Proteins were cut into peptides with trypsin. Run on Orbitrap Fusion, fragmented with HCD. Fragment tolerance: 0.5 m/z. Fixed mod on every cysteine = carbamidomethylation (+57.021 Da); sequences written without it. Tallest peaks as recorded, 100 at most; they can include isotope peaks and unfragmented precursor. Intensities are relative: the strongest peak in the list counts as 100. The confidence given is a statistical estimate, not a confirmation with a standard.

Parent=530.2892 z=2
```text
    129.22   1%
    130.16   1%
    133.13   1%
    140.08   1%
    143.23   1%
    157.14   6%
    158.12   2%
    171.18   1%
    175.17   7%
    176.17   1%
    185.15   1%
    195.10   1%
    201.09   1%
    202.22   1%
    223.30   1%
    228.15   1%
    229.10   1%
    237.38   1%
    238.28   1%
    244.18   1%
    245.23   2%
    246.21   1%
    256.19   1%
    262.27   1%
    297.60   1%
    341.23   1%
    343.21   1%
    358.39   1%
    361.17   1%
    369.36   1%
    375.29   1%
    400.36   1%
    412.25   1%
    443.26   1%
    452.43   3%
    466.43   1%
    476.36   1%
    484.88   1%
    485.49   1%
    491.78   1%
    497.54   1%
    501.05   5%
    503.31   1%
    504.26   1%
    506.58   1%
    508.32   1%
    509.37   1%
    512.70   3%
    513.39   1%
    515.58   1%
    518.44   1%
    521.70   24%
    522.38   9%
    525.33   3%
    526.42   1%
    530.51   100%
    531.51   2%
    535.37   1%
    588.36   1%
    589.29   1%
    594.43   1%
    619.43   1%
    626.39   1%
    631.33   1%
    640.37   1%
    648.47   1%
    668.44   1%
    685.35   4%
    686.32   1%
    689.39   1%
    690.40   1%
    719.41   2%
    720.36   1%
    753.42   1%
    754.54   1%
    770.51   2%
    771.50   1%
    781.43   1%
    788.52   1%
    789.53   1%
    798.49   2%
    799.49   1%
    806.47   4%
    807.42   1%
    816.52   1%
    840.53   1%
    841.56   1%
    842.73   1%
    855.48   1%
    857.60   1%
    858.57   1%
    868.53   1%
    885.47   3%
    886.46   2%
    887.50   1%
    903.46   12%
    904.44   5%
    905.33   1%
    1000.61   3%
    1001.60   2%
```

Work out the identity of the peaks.
175.17: y1, 262.27: y2, 375.29: y3, 535.37: y4, 719.41: y6, 806.47: y7, 903.46: y8, 452.43: y8^2, 341.23: b3, 412.25: b4, 525.33: b5, 685.35: b6, 798.49: b7, 885.47: b8, 157.14: y1-H2O, 244.18: y2-H2O, 245.23: y2-NH3, 631.33: y5-NH3, 788.52: y7-H2O, 508.32: b5-NH3, 781.43: b7-NH3, 868.53: b8-NH3, 129.22: a1, 521.70: parent-H2O^2, 526.42: b5 iso1, 686.32: b6 iso1, 720.36: y6 iso1, 799.49: b7 iso1, 807.42: y7 iso1, 904.44: y8 iso1

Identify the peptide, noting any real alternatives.
RPSALCLSR
Chance of being right: 99%
Runners-up: none in contention

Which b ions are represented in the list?
b3, b4, b5, b6, b7 and b8.

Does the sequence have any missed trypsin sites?
No, none.

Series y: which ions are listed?
y1, y2, y3, y4, y6, y7 and y8.

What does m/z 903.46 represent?
The ion at m/z 903.46 is y8, corresponding to the last 8 residues (PSALCLSR), charge 1+.